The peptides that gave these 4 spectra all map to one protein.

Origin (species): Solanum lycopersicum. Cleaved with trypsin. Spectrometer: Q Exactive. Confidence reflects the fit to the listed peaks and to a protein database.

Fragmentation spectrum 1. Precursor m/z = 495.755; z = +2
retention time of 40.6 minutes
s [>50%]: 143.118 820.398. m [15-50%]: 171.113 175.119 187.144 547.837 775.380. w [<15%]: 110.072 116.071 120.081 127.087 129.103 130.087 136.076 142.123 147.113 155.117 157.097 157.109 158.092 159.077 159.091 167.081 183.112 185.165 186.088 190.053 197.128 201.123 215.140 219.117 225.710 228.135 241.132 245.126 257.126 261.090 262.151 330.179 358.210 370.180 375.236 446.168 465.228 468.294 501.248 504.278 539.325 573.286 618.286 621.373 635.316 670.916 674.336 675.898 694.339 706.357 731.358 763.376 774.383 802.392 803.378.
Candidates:
1) AVGGAMELSR, probability 0.99
Interpreted peaks: 129.103 [internal VG-CO], 143.118 [a2], 157.097 [internal VG], 157.109 [y1-H2O], 158.092 [y1-NH3], 171.113 [b2], 175.119 [y1], 183.112 [internal LS-H2O], 186.088 [internal GGA], 201.123 [internal LS], 228.135 [b3], 245.126 [y2-NH3], 261.090 [internal ME], 262.151 [y2], 358.210 [y3-NH3], 375.236 [y3], 504.278 [y4], 618.286 [y5-NH3], 635.316 [y5], 706.357 [y6], 763.376 [y7], 802.392 [y8-H2O], 803.378 [y8-NH3], 820.398 [y8]

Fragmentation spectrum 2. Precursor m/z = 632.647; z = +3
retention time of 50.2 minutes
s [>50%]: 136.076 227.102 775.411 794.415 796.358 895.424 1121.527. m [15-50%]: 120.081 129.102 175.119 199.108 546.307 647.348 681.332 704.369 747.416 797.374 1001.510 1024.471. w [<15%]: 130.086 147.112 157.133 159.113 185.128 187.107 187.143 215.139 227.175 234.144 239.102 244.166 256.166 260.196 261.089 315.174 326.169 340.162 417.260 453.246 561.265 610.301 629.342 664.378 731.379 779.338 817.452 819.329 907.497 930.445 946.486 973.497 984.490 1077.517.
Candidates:
1) RLFETQPEVYNNTER, probability 0.99
Interpreted peaks: 120.081 [imm. F], 136.076 [imm. Y], 175.119 [y1], 199.108 [internal PE-CO], 227.102 [internal PE], 315.174 [b5-H2O(2+)], 326.169 [internal PEV], 417.260 [b3], 546.307 [b4], 561.265 [y9(2+)], 629.342 [b5-H2O], 647.348 [b5], 747.416 [a6], 775.411 [b6], 779.338 [y6-NH3], 796.358 [y6], 895.424 [y7], 984.490 [b8-NH3], 1001.510 [b8], 1024.471 [y8], 1121.527 [y9]

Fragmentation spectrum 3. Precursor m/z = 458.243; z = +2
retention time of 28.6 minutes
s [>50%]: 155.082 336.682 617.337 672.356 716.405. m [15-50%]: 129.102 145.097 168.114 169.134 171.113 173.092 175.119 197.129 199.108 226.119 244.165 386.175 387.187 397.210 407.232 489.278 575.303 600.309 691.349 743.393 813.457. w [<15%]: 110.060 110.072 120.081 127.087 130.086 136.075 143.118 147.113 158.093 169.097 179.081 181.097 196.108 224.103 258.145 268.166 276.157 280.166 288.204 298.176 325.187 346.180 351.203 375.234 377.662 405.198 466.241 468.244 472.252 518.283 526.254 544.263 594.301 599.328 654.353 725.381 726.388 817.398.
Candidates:
1) ATAPGLEEK, probability 0.99
Interpreted peaks: 129.102 [y1-H2O], 130.086 [y1-NH3], 145.097 [a2], 147.113 [y1], 155.082 [b2-H2O], 173.092 [b2], 226.119 [b3-H2O], 258.145 [y2-H2O], 268.166 [internal PGL], 276.157 [y2], 336.682 [y6(2+)], 387.187 [y3-H2O], 397.210 [internal PGLE], 405.198 [y3], 518.283 [y4], 526.254 [internal PGLEE], 575.303 [y5], 672.356 [y6], 725.381 [y7-H2O], 743.393 [y7]
Probable co-eluting peptide: TPVQNSLR [z=2] - 175.119 [y1], 199.108 [b2], 288.204 [y2], 298.176 [b3], 375.234 [y3], 489.278 [y4], 617.337 [y5], 716.405 [y6], 813.457 [y7]

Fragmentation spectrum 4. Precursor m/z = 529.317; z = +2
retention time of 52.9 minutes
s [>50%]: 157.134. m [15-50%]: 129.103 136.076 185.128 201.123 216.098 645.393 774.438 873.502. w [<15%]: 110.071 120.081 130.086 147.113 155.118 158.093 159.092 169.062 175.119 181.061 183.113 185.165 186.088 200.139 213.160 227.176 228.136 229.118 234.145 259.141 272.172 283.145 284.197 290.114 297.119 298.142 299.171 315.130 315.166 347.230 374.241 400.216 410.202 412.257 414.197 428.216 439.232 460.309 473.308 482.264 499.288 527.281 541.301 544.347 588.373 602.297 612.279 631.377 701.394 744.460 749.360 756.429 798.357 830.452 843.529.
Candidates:
1) AIVEGQLLSK, probability 0.99
Interpreted peaks: 129.103 [y1-H2O], 130.086 [y1-NH3], 147.113 [y1], 157.134 [a2], 158.093 [internal GQ-CO], 183.113 [internal LS-H2O], 185.128 [b2], 185.165 [internal IV-CO], 186.088 [internal GQ], 201.123 [internal LS], 213.160 [internal IV], 227.176 [internal LL], 229.118 [internal VE], 234.145 [y2], 284.197 [b3], 297.119 [internal EGQ-H2O], 299.171 [internal GQL], 315.130 [internal EGQ], 347.230 [y3], 412.257 [internal GQLL], 414.197 [internal VEGQ], 428.216 [internal EGQL], 460.309 [y4], 588.373 [y5], 645.393 [y6], 756.429 [y7-H2O], 774.438 [y7], 873.502 [y8]

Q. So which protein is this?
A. Xylulose kinase (LOC101244576, A0A3Q7G5T4).

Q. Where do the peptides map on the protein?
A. AVGGAMELSR (156-165), RLFETQPEVYNNTER (182-196), ATAPGLEEK (240-248), AIVEGQLLSK (427-436).

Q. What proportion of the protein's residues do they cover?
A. The sequence coverage is 44 of 559 residues, equal to 8%.